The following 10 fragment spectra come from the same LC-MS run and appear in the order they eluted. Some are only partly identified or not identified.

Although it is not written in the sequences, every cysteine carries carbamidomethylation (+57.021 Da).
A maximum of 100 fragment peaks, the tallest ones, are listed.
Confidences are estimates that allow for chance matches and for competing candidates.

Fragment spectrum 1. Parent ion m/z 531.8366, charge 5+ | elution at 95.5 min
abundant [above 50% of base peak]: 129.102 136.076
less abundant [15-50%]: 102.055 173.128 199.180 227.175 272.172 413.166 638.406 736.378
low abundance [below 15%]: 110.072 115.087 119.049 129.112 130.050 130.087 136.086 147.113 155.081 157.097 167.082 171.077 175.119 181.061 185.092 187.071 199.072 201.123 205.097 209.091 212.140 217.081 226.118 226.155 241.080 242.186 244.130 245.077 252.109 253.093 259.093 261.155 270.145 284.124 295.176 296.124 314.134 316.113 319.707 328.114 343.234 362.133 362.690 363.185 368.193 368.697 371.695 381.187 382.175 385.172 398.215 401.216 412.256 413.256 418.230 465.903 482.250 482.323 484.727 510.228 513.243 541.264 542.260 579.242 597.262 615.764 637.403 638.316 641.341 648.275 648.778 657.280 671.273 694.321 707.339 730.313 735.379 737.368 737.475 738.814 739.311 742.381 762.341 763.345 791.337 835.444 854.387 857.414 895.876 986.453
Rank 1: LLKPGEEPSEYT(+79.97)DEEDTKDHNK with an M+1 precursor
Confidence: 95%
Bonds covered: 10 of 21; Measured neutral mass: 2654.147 Da (M+1 peak)
Identified fragments:
m/z 102.055: imm E
m/z 110.072: imm H
m/z 129.102: y1-H2O
m/z 130.087: y1-NH3
m/z 136.076: imm Y
m/z 147.113: y1
m/z 199.180: a2
m/z 227.175: b2
m/z 244.130: y2-NH3
m/z 261.155: y2
m/z 284.124: int. PGE
m/z 296.124: int. EPS-H2O
m/z 314.134: int. EPS
m/z 316.113: int. GEE
m/z 362.690: y6-H2O(2+)
m/z 363.185: y6-NH3(2+)
m/z 371.695: y6(2+)
m/z 381.187: y3-NH3
m/z 398.215: y3
m/z 413.166: int. PGEE
m/z 484.727: y8-H2O(2+)
m/z 513.243: y4
m/z 615.764: y10(2+)
m/z 641.341: y5
m/z 657.280: y11-H3PO4(2+)
m/z 738.814: y12-H3PO4(2+)
m/z 739.311: y12-H3PO4(2+) M+1
m/z 742.381: y6
m/z 857.414: y7
m/z 986.453: y8

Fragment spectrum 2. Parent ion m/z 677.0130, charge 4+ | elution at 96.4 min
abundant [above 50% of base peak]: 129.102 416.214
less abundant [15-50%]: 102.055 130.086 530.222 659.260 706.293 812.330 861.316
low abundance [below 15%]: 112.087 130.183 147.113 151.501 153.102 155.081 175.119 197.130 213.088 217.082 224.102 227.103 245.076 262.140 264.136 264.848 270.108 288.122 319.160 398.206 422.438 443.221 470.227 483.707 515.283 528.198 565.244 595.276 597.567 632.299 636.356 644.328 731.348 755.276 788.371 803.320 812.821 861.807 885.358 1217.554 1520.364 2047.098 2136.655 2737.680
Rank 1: REEDEPEERS(+79.97)GDET(+79.97)PGSEVPGDK with an M+1 precursor
Confidence: 99%
Bonds covered: 13 of 22; Measured neutral mass: 2704.023 Da (M+1 peak)
Identified fragments:
m/z 102.055: imm E
m/z 112.087: imm R-NH3
m/z 129.102: y1-H2O
m/z 130.086: y1-NH3
m/z 147.113: y1
m/z 155.081: int. PG
m/z 197.130: int. VP
m/z 217.082: int. SE
m/z 227.103: int. EP
m/z 245.076: int. ED
m/z 262.140: y2
m/z 270.108: int. PGD
m/z 319.160: y3
m/z 398.206: y4-H2O
m/z 416.214: y4
m/z 443.221: y9(2+)
m/z 470.227: int. PGSEV
m/z 515.283: y5
m/z 530.222: b4
m/z 644.328: y6
m/z 659.260: b5
m/z 706.293: b12-H3PO4(2+)
m/z 731.348: y7
m/z 755.276: b12(2+)
m/z 788.371: y8
m/z 861.316: b14-H3PO4(2+)
m/z 885.358: b7

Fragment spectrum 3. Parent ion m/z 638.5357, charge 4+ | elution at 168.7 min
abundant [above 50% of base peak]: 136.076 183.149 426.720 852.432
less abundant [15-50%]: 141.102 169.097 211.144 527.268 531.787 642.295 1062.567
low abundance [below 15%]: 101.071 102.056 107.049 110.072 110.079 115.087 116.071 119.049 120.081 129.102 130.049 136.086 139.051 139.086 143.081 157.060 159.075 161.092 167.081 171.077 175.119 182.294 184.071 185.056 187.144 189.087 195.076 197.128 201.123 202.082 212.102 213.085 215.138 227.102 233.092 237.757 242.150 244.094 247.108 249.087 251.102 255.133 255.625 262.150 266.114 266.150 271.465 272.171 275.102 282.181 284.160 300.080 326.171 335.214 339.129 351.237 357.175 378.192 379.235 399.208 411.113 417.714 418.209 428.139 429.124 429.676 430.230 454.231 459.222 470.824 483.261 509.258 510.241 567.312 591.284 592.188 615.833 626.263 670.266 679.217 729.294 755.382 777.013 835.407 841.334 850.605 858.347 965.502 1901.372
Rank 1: STLQDS(+79.97)DEYSNPAPLPLDQHSR with an M+1 precursor
Confidence: 75%
Alternative assignments: STLQDSDEYS(+79.97)NPAPLPLDQHSR with an M+1 precursor (20%); STLQDSDEY(+79.97)SNPAPLPLDQHSR with an M+1 precursor (5%)
Localization is not certain.
Measured neutral mass: 2550.114 Da (M+1 peak)
Identified fragments, assuming the first:
m/z 101.071: imm Q
m/z 102.056: imm E
m/z 110.072: imm H
m/z 136.076: imm Y
m/z 141.102: int. PA-CO
m/z 161.092: a2
m/z 169.097: int. PA
m/z 171.077: b2-H2O
m/z 175.119: y1
m/z 183.149: int. PL-CO
m/z 184.071: int. SN-H2O
m/z 187.144: int. TL-CO
m/z 189.087: b2
m/z 197.128: int. TL-H2O
m/z 202.082: int. SN
m/z 211.144: int. PL
m/z 212.102: int. NP
m/z 215.138: int. TL
m/z 233.092: int. YS-H2O
m/z 242.150: int. LQ
m/z 244.094: int. QD
m/z 251.102: int. YS
m/z 255.133: y4-H2O(2+)
m/z 255.625: y4-NH3(2+)
m/z 262.150: y2
m/z 266.150: int. PAP
m/z 282.181: int. APL
m/z 284.160: b3-H2O
m/z 326.171: int. PLD
m/z 357.175: int. LQD
m/z 378.192: y6(2+)
m/z 379.235: int. PAPL
m/z 399.208: y3
m/z 417.714: y7-H2O(2+)
m/z 418.209: y7-NH3(2+)
m/z 426.720: y7(2+)
m/z 430.230: b4
m/z 454.231: int. PLDQ
m/z 483.261: y8(2+)
m/z 509.258: y4-H2O
m/z 510.241: y4-NH3
m/z 527.268: y4
m/z 531.787: y9(2+)
m/z 567.312: y10(2+)
m/z 591.284: int. PLDQH
m/z 615.833: y11(2+)
m/z 642.295: y5
m/z 755.382: y6
m/z 835.407: y7-NH3
m/z 852.432: y7
m/z 858.347: b8-H3PO4
m/z 1062.567: y9

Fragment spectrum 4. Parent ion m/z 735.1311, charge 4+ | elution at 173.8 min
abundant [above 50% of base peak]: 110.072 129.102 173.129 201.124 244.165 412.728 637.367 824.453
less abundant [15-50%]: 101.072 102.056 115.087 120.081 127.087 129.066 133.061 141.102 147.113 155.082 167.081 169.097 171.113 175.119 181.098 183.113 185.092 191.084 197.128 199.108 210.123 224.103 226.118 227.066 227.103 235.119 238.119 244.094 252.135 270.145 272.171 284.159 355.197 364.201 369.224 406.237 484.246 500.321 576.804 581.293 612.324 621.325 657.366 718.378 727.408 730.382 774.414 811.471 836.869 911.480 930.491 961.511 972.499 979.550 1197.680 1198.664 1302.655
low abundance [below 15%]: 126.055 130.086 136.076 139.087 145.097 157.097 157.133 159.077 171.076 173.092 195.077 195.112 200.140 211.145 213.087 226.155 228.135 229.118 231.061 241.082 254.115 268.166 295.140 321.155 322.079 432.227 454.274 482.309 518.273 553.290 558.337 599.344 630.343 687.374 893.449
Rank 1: SS(+79.97)PPVLQGPAPAGFSQHPGLLVPHTHAR with an M+2 precursor
Confidence: 30%
Alternative assignments: S(+79.97)SPPVLQGPAPAGFSQHPGLLVPHTHAR with an M+2 precursor (15%)
Localization is not certain.
Measured neutral mass: 2936.495 Da (M+2 peak)
Identified fragments, assuming the first:
m/z 101.072: imm Q
m/z 110.072: imm H
m/z 120.081: imm F
m/z 175.119: y1
m/z 254.115: b3-H3PO4
m/z 599.344: y11(2+)
m/z 621.325: y5
m/z 718.378: y6
m/z 961.511: y18(2+)
m/z 1197.680: y11

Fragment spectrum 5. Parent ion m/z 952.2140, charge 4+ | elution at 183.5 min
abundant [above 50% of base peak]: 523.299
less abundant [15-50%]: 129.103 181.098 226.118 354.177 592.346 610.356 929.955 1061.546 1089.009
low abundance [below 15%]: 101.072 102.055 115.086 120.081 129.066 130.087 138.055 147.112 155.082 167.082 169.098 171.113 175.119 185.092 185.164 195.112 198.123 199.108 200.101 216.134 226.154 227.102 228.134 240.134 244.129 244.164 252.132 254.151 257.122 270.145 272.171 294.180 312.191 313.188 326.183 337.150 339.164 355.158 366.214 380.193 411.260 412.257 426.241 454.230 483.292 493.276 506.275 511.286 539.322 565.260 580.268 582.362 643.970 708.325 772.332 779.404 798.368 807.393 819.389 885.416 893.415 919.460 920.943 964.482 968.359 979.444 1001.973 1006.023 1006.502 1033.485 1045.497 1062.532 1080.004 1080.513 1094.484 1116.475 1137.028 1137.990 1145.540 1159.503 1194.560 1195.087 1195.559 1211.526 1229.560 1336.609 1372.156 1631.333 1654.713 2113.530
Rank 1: GAAPTLVPQQPEQVLSSGSPAASEARDPGVS(+79.97)ESPPPGR with an M+2 precursor
Confidence: 45%
Alternative assignments: GAAPTLVPQQPEQVLSSGSPAASEARDPGVSES(+79.97)PPPGR with an M+2 precursor (40%)
Localization is not certain.
Measured neutral mass: 3804.827 Da (M+2 peak)
Identified fragments, assuming the first:
m/z 101.072: a2
m/z 102.055: imm E
m/z 129.066: b2
m/z 155.082: int. PG
m/z 167.082: int. SP-H2O
m/z 169.098: int. AP
m/z 171.113: int. PT-CO
m/z 175.119: y1
m/z 181.098: int. PT-H2O
m/z 185.092: int. SP
m/z 195.112: int. PP
m/z 198.123: int. PQ-CO
m/z 199.108: int. PT
m/z 200.101: b3
m/z 226.118: int. PQ
m/z 227.102: int. PE
m/z 228.134: int. QV
m/z 240.134: int. AAP
m/z 252.132: int. PPG
m/z 254.151: int. PGV
m/z 257.122: int. QQ
m/z 270.145: int. APT
m/z 294.180: int. PTL-H2O
m/z 312.191: int. PTL
m/z 337.150: int. QPE-H2O
m/z 354.177: int. PQQ
m/z 355.158: int. QPE
m/z 380.193: b5-H2O
m/z 411.260: int. PTLV
m/z 426.241: y4
m/z 454.230: y9-H3PO4(2+)
m/z 483.292: a6
m/z 493.276: b6-H2O
m/z 506.275: y5-NH3
m/z 511.286: b6
m/z 523.299: y5
m/z 580.268: y11(2+)
m/z 582.362: a7
m/z 592.346: b7-H2O
m/z 610.356: b7
m/z 708.325: int. PQQPEQ
m/z 929.955: y19-H3PO4(2+)
m/z 964.482: y10-H3PO4
m/z 1001.973: y21-H3PO4(2+)
m/z 1045.497: y22-H3PO4(2+)
m/z 1061.546: y11-H3PO4
m/z 1089.009: y23-H3PO4(2+)
m/z 1094.484: y22(2+)
m/z 1137.990: y23(2+)
m/z 1145.540: y24-H3PO4(2+)
m/z 1159.503: y11
m/z 1194.560: y24(2+)
m/z 1195.087: y25-H3PO4(2+)
m/z 1372.156: y28-H3PO4(2+)

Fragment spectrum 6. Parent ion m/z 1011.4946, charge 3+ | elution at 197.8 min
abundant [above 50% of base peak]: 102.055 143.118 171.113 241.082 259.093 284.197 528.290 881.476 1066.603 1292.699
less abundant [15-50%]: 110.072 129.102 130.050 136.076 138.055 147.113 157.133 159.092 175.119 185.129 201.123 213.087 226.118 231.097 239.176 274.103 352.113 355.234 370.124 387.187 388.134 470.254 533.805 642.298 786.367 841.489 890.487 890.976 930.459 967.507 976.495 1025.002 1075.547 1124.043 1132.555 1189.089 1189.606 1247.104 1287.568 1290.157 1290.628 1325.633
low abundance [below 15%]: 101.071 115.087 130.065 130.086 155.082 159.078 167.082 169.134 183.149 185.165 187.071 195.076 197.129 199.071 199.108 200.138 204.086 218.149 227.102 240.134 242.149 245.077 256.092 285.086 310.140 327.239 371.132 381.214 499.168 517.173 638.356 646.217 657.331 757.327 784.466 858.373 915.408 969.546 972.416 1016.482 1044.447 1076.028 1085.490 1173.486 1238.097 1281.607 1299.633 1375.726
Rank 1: GLLASDLNTDGDMRVT(+79.97)PEPGAGPTQGLLR with an M+1 precursor
Confidence: 99%
Bonds covered: 13 of 28; Measured neutral mass: 3031.462 Da (M+1 peak)
Identified fragments:
m/z 101.071: imm Q
m/z 102.055: imm E
m/z 143.118: a2
m/z 155.082: int. PG
m/z 157.133: int. LA-CO
m/z 159.078: int. AS
m/z 171.113: b2
m/z 175.119: y1
m/z 185.129: int. LA
m/z 199.108: int. PT
m/z 226.118: int. PGA
m/z 227.102: int. PE
m/z 256.092: int. ASD-H2O
m/z 274.103: int. ASD
m/z 284.197: b3
m/z 327.239: a4
m/z 355.234: b4
m/z 387.187: int. LASD
m/z 533.805: y11(2+)
m/z 784.466: y7
m/z 841.489: y8
m/z 881.476: y17-H3PO4(2+)
m/z 930.459: y17(2+)
m/z 967.507: y19-H3PO4(2+)
m/z 969.546: y10
m/z 1016.482: y19(2+)
m/z 1025.002: y20-H3PO4(2+)
m/z 1066.603: y11
m/z 1075.547: y21-H3PO4(2+)
m/z 1124.043: b23-H3PO4(2+)
m/z 1132.555: y22-H3PO4(2+)
m/z 1189.089: y23-H3PO4(2+)
m/z 1238.097: y23(2+)
m/z 1287.568: b25(2+)
m/z 1292.699: y13
m/z 1325.633: y26-H3PO4(2+)
m/z 1375.726: y14-H3PO4

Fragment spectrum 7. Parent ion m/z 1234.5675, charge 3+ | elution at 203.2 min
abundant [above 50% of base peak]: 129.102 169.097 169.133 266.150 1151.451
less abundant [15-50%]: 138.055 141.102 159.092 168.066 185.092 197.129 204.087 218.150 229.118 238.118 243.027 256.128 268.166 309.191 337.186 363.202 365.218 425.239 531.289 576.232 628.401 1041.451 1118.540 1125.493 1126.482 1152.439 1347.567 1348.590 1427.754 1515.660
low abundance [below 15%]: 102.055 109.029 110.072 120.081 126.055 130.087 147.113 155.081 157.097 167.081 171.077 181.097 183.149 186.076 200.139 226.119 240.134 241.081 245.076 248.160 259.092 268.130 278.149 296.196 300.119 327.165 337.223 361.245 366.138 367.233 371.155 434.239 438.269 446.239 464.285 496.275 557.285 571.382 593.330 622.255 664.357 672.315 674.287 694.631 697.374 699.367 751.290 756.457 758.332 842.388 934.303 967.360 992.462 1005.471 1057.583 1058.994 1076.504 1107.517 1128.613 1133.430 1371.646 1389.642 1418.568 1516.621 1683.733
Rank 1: KAEDLDFWLSTT(+79.97)PPPAPAPAPAPVPSTDECEDAK with an M+1 precursor
Confidence: 50%
Alternative assignments: KAEDLDFWLS(+79.97)TTPPPAPAPAPAPVPSTDECEDAK with an M+1 precursor (25%); KAEDLDFWLST(+79.97)TPPPAPAPAPAPVPSTDECEDAK with an M+1 precursor (15%)
Localization is not certain.
Measured neutral mass: 3700.681 Da (M+1 peak)
Identified fragments, assuming the first:
m/z 102.055: imm E
m/z 120.081: imm F
m/z 129.102: y1-H2O
m/z 130.087: y1-NH3
m/z 147.113: y1
m/z 159.092: imm W
m/z 200.139: b2
m/z 218.150: y2
m/z 240.134: int. APA
m/z 266.150: int. PPA
m/z 268.166: int. APV
m/z 337.186: int. PAPA
m/z 363.202: int. PPPA
m/z 365.218: int. PAPV
m/z 434.239: int. PPAPA
m/z 531.289: int. PPPAPA
m/z 557.285: b5
m/z 576.232: y10(2+)
m/z 622.255: y5
m/z 672.315: b6
m/z 674.287: y12(2+)
m/z 751.290: y6
m/z 758.332: y14(2+)
m/z 842.388: y16(2+)
m/z 967.360: y8
m/z 1005.471: b8
m/z 1058.994: y21(2+)
m/z 1107.517: y22(2+)
m/z 1118.540: b9
m/z 1133.430: y10-H2O
m/z 1151.451: y10
m/z 1347.567: y12
m/z 1348.590: y26(2+)
m/z 1389.642: b12-H3PO4
m/z 1515.660: y14
m/z 1683.733: y16

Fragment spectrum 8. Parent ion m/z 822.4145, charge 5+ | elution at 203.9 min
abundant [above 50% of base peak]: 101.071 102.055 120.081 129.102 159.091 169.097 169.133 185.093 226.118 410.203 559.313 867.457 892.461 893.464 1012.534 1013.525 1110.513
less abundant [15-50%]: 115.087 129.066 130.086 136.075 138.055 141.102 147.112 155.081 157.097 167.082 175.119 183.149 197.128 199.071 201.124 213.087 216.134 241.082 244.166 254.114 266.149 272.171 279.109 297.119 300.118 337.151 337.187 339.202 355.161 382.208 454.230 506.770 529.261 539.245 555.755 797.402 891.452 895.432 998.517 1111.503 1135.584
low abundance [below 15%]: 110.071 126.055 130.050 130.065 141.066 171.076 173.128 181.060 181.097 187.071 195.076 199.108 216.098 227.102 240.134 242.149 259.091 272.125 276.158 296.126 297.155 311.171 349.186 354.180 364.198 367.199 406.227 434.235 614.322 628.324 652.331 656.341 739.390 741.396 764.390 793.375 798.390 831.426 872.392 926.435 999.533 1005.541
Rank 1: SKPSEPIQPVNTWEISSLPSSTVTSETLPSSLS(+79.97)PSVEK with an M+2 precursor
Confidence: 80%
Measured neutral mass: 4107.036 Da (M+2 peak)
Identified fragments:
m/z 101.071: imm Q
m/z 102.055: imm E
m/z 129.102: y1-H2O
m/z 130.086: y1-NH3
m/z 147.112: y1
m/z 157.097: b3(2+)
m/z 159.091: imm W
m/z 199.108: b2-NH3
m/z 216.134: b2
m/z 254.114: int. PSS-H2O
m/z 272.125: int. PSS
m/z 276.158: y2
m/z 311.171: int. PVN
m/z 339.202: int. PIQ
m/z 382.208: b4-H2O
m/z 434.235: b8(2+)
m/z 506.770: y10-H3PO4(2+)
m/z 529.261: b5
m/z 555.755: y10(2+)
m/z 559.313: y5
m/z 628.324: y6-H3PO4
m/z 652.331: int. PSEPIQ
m/z 739.390: b7
m/z 797.402: b14(2+)
m/z 867.457: b8
m/z 926.435: y8
m/z 1012.534: y10-H3PO4
m/z 1110.513: y10

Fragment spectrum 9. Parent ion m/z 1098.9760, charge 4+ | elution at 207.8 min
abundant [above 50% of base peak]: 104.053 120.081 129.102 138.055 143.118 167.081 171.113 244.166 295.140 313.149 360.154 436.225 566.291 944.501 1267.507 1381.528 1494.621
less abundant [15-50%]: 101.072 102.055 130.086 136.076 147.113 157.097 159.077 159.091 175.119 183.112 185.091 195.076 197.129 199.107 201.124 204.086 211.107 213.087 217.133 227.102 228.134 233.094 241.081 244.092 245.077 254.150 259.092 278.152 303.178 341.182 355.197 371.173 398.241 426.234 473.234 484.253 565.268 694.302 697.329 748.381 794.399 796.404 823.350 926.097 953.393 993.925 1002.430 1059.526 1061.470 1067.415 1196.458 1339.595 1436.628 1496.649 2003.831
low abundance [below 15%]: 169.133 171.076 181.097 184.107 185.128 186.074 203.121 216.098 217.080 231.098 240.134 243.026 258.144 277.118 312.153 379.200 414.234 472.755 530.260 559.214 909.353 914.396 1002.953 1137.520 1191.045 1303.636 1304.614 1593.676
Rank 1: VASTMTDGANT(+79.97)MIEHDDTLPSQLGTMVINAEDEEEEGTMK with an M+2 precursor
Confidence: 25%
Alternative assignments: VASTMTDGANTMIEHDDTLPS(+79.97)QLGTMVINAEDEEEEGTMK with an M+2 precursor (25%); VASTMT(+79.97)DGANTMIEHDDTLPSQLGTMVINAEDEEEEGTMK with an M+2 precursor (15%); VAS(+79.97)TMTDGANTMIEHDDTLPSQLGTMVINAEDEEEEGTMK with an M+2 precursor (10%)
Localization is not certain.
Measured neutral mass: 4391.875 Da (M+2 peak)
Identified fragments, assuming the first:
m/z 101.072: imm Q
m/z 102.055: imm E
m/z 104.053: imm M
m/z 129.102: y1-H2O
m/z 130.086: y1-NH3
m/z 143.118: a2
m/z 147.113: y1
m/z 171.113: b2
m/z 181.097: y3-H2O(2+)
m/z 240.134: b3-H2O
m/z 244.092: int. DGA
m/z 258.144: b3
m/z 278.152: y2
m/z 295.140: int. PSQ-H2O
m/z 313.149: int. PSQ
m/z 341.182: b4-H2O
m/z 379.200: y3
m/z 398.241: int. VINA
m/z 426.234: int. LPSQ
m/z 436.225: y4
m/z 565.268: y5
m/z 694.302: y6
m/z 823.350: y7
m/z 1067.415: y9
m/z 1196.458: y10
m/z 1267.507: y11
m/z 1381.528: y12
m/z 1436.628: y26-NH3(2+)
m/z 1494.621: y13
m/z 1496.649: b28-H2O(2+)
m/z 1593.676: y14

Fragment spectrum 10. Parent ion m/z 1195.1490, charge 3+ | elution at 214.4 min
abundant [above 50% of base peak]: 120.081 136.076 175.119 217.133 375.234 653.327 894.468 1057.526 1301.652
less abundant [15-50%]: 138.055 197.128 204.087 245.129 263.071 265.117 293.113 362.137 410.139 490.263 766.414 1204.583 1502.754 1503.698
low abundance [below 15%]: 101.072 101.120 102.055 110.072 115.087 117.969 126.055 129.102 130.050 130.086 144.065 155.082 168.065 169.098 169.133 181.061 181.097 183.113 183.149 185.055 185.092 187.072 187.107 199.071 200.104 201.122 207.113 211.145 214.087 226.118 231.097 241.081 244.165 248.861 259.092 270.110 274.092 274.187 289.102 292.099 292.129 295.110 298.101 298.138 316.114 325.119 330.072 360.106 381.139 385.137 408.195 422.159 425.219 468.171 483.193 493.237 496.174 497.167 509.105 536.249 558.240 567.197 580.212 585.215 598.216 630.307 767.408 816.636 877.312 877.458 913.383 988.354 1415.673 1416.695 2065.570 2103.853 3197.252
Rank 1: YEEGES(+79.97)EAES(+79.97)ITSFM(+15.99)DVSN(+0.98)PFYQLYDTVR
Confidence: 30%
Alternative assignments: YEEGES(+79.97)EAES(+79.97)ITSFM(+15.99)DVSNPFYQLYDTVR with an M+1 precursor (15%); YEEGES(+79.97)EAESITSFM(+15.99)DVS(+79.97)NPFYQLYDTVR with an M+1 precursor (15%); YEEGES(+79.97)EAESITS(+79.97)FM(+15.99)DVSNPFYQLYDTVR with an M+1 precursor (10%)
Measured neutral mass: 3582.425 Da
Identified fragments, assuming the first:
m/z 101.072: imm Q
m/z 102.055: imm E
m/z 120.081: imm F
m/z 136.076: imm Y
m/z 169.098: int. VS-H2O
m/z 175.119: y1
m/z 183.113: int. TV-H2O
m/z 187.072: int. EG
m/z 187.107: int. VS
m/z 201.122: int. TV
m/z 217.133: int. PF-CO
m/z 231.097: int. EE-CO
m/z 241.081: int. EE-H2O
m/z 245.129: int. PF
m/z 259.092: int. EE
m/z 263.071: int. M(+15.99)D
m/z 265.117: a2
m/z 274.187: y2
m/z 292.129: int. YQ
m/z 293.113: b2
m/z 295.110: int. FM(+15.99)
m/z 298.101: int. EEG-H2O
m/z 316.114: int. EEG
m/z 362.137: int. M(+15.99)DV
m/z 375.234: y3
m/z 408.195: int. PFY
m/z 410.139: int. FM(+15.99)D
m/z 422.159: b3
m/z 483.193: int. TSFM(+15.99)
m/z 490.263: y4
m/z 497.167: int. SFM(+15.99)D
m/z 536.249: int. PFYQ
m/z 653.327: y5
m/z 766.414: y6
m/z 877.312: b8-H3PO4
m/z 894.468: y7
m/z 1057.526: y8
m/z 1301.652: y10
m/z 1416.695: y11
m/z 1503.698: y12

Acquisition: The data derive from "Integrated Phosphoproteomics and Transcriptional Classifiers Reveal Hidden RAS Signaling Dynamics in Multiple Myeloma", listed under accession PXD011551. The sample analysed here came from Homo sapiens. Sample details: health: multiple myeloma; strain: MM.1S; extract: phosphopeptide enrichment (Fe3+-IMAC). Protease for the digest: trypsin. Spectra were acquired by HCD fragmentation; the instrument was Q Exactive Plus.